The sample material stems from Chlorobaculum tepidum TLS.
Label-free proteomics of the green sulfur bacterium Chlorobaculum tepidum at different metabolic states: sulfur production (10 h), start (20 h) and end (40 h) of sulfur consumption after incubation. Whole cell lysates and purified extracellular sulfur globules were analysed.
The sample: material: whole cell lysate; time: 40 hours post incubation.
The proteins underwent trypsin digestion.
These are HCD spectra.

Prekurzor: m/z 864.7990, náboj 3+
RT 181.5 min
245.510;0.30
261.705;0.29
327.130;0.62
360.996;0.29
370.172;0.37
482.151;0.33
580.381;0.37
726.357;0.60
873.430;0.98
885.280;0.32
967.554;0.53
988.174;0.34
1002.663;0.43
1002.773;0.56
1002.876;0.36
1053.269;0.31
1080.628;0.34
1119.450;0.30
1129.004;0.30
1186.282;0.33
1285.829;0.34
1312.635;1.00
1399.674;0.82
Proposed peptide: SNVSLKPVAAIISPNDIFFSMVSR
How sure: high
Molecular formula: C117H190N30O34S
Protein: Protoporphyrinogen oxidase, putative (CT1898, Q8KB91)
Taxon: Chlorobaculum tepidum
Residues whose order the peaks leave open: S1-A10, P14-I17, F19-R24
Ions assigned: 327.130: int. PND | 370.172: b4-H2O+ | 726.357: y6+ | 873.430: y7+ | 967.554: b10+ | 1080.628: b11+ | 1312.635: y11+ | 1399.674: y12+